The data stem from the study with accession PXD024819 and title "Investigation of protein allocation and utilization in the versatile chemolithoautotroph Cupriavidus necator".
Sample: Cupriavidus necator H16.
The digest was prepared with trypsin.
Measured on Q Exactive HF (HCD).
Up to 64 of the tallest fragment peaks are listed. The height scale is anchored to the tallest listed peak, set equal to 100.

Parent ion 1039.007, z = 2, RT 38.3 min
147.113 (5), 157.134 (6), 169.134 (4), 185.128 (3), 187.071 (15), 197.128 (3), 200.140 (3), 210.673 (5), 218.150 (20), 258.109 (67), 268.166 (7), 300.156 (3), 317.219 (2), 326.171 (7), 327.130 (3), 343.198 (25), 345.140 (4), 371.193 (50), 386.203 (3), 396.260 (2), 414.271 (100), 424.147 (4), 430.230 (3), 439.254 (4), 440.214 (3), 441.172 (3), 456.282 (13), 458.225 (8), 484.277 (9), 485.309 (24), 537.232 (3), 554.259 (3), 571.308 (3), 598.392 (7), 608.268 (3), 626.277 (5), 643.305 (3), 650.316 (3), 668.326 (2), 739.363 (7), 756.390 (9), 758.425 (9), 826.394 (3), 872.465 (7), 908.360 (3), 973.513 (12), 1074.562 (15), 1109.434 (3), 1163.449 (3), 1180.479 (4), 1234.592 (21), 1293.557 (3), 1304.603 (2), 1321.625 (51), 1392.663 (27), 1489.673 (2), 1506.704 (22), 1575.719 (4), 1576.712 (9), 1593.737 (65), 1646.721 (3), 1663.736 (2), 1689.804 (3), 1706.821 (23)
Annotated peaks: y1 +K 147.113; y2 +A 218.150; y3 +V 317.219; y4 +P 414.271; y5 +A 485.309; y6 +L 598.392; y7 +C[+57.0215] 758.425; y8 +N 872.465; y9 +T 973.513; y10 +T 1074.562; y11 +C[+57.0215] 1234.592; y12 +S 1321.625; y13 +A 1392.663; y14 +N 1506.704; y15 +S 1593.737; y16 +I 1706.821; b2 +GE 187.071; b3 +A 258.109; b4 +I 371.193; b5 +I 484.277; b6 +S 571.308; b8 +NA 756.390; b16 1663.736; y2-H2O 200.140; y4-H2O 396.260; y12-NH3 1304.603; y14-NH3 1489.673; y15-H2O 1575.719; y15-NH3 1576.712; y16-NH3 1689.804; b7-NH3 668.326; b8-NH3 739.363; b9-NH3 826.394; b16-NH3 1646.721; a4 343.198; a5 456.282; int(AI-CO) 157.134; int(PV-CO) 169.134; int(AI) 185.128; int(PV) 197.128; int(APV) 268.166; int(ISNA) 386.203
Ranked matches:
1) GEAIISNASC[+57.0215]TTNC[+57.0215]LAPVAK (confidence 99%)
Elemental formula: C85H145N25O31S2; Calculated monoisotopic mass: 2075.9980 Da; Intensity explained: 89%; Bond coverage: 18 of 19; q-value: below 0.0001; Source protein: Glyceraldehyde-3-phosphate dehydrogenase (gapA, Q0K700); Organism: Cupriavidus necator; Measured neutral mass: 2075.999 Da